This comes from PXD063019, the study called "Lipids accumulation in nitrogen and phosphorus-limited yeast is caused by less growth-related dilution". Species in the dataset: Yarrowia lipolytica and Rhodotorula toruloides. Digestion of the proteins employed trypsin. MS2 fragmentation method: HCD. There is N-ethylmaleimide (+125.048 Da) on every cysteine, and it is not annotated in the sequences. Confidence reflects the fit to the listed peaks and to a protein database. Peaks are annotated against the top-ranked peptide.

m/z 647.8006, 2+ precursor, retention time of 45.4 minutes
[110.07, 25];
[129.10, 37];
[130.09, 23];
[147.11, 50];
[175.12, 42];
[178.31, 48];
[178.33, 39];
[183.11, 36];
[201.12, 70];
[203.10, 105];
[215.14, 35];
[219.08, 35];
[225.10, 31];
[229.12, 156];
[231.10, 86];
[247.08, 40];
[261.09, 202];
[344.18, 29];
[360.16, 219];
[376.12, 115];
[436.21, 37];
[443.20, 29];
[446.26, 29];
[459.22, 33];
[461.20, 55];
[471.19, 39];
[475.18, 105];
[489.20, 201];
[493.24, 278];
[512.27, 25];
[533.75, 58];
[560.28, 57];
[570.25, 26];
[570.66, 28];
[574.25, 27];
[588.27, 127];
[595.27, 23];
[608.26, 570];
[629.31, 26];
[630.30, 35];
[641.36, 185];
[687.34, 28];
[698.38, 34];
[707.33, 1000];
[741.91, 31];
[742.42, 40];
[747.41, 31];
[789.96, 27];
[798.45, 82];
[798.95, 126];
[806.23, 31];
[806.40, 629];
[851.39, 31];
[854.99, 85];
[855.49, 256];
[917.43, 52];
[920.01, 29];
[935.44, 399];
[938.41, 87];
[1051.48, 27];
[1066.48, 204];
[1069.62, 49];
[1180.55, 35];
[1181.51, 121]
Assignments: y(1) +R (175.12), y(4) +SSS (436.21), y(5) +G (493.24), y(6) +D (608.26), y(7) +V (707.33), y(8) +V (806.40), y(9) +E (935.44), y(10) +M (1066.48), y(10) 2+ (533.75), y(11) +D (1181.51), b(2) +LD (229.12), b(3) +M (360.16), b(4) +E (489.20), b(5) +V (588.27), b(6) +V (687.34), y(9)-H2O (917.43), b(4)-H2O (471.19), b(5)-H2O (570.25), a(2) (201.12), a(4) (461.20), a(5) (560.28), int DM-CO (219.08), int DM (247.08), int ME (261.09), int DME (376.12), int MEVV (459.22), int DMEV (475.18)
Possible peptides: {"LDMEVVDGSSSR": "high"}
Formula: C51H87N15O22S
Calculated monoisotopic mass: 1293.5871 Da
Explained intensity: 72%
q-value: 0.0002